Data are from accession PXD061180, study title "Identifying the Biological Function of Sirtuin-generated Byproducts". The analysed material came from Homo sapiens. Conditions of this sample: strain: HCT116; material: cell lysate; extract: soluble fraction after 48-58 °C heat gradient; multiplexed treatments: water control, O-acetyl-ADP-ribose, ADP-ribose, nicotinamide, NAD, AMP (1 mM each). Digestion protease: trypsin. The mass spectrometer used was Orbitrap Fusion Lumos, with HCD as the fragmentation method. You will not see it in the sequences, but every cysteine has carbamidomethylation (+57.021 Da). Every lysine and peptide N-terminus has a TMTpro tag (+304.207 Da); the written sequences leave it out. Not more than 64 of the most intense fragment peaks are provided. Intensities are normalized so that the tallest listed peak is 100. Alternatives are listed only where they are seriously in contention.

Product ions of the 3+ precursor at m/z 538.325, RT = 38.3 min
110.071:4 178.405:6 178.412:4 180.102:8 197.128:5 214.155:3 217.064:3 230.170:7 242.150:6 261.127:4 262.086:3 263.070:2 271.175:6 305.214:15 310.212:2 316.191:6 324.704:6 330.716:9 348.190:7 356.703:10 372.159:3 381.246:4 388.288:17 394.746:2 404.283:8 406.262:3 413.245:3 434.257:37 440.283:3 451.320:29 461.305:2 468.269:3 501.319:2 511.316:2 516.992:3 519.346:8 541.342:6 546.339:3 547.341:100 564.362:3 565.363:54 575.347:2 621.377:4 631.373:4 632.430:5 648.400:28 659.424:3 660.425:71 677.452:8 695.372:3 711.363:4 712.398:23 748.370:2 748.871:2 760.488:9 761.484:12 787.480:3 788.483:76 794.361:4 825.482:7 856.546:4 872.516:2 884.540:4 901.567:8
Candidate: EILQIM[+15.9949]NK
P(correct): 99%
PTMs: oxidation on M6; Chemical formula: C59[13C]14H127N13[15N]4O20S; Theoretical neutral mass: 1611.9515 Da; Bonds covered: 7 of 7; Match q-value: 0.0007
Fragment matches: [(214.16, "internal-LQ-CO"), (242.15, "internal-LQ"), (261.13, "internal-IM[+15.9949]"), (262.09, "internal-M[+15.9949]N"), (305.21, "whole tag"), (324.70, "y3-CH4SO++"), (348.19, "y3-NH3++"), (356.70, "y3++"), (381.25, "y4-CH4SO++"), (406.26, "a1+"), (413.25, "y4++"), (434.26, "b1+"), (451.32, "y1+"), (516.99, "p-CH4SO+++"), (519.35, "a2+"), (547.34, "b2+"), (565.36, "y2+"), (632.43, "a3+"), (648.40, "y3-CH4SO+"), (660.43, "b3+"), (695.37, "y3-NH3+"), (712.40, "y3+"), (760.49, "a4+"), (761.48, "y4-CH4SO+"), (788.48, "b4+"), (825.48, "y4+"), (884.54, "b5-NH3+"), (901.57, "b5+")]